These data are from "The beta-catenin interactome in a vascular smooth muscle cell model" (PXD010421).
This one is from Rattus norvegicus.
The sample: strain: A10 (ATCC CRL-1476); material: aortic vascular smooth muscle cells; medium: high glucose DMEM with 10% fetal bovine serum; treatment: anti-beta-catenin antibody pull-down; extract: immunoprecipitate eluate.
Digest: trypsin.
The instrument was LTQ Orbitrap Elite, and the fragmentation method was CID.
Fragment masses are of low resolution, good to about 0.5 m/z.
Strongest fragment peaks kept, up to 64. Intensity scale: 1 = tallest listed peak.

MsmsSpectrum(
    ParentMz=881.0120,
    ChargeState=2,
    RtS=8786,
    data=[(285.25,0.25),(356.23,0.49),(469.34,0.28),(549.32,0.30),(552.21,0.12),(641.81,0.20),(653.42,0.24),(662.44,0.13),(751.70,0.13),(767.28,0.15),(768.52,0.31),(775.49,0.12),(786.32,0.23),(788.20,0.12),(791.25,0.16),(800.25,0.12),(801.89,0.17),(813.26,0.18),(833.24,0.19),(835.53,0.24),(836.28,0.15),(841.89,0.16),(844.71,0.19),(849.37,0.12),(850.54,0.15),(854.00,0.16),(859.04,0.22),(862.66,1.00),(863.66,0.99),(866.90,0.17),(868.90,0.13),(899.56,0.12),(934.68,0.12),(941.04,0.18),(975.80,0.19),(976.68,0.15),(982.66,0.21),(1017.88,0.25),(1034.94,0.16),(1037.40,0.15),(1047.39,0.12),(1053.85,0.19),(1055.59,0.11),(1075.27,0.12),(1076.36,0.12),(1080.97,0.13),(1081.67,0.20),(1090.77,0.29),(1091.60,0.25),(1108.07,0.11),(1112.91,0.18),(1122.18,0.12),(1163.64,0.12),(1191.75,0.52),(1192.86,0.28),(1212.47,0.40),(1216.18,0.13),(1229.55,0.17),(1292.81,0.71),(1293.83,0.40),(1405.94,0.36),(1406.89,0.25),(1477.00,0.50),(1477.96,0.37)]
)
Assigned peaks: 549.32 -> y_5 | 662.44 -> y_6 | 775.49 -> y_7 | 862.66 -> y_8 | 975.80 -> y_9 | 1090.77 -> y_10 | 1191.75 -> y_11 | 1292.81 -> y_12 | 1405.94 -> y_13 | 1477.00 -> y_14 | 285.25 -> b_2 | 356.23 -> b_3 | 469.34 -> b_4 | 786.32 -> b_7 | 899.56 -> b_8 | 653.42 -> b_6-H2O | 768.52 -> b_7-H2O | 1081.67 -> b_10-H2O | 976.68 -> y_9 13C | 1091.60 -> y_10 13C | 1192.86 -> y_11 13C | 1293.83 -> y_12 13C | 1406.89 -> y_13 13C | 1477.96 -> y_14 13C
Top hit: (cam)-VQALTTDISLIFAALK (0.65); else none of these (0.35)
Measured neutral mass: 1760.009 Da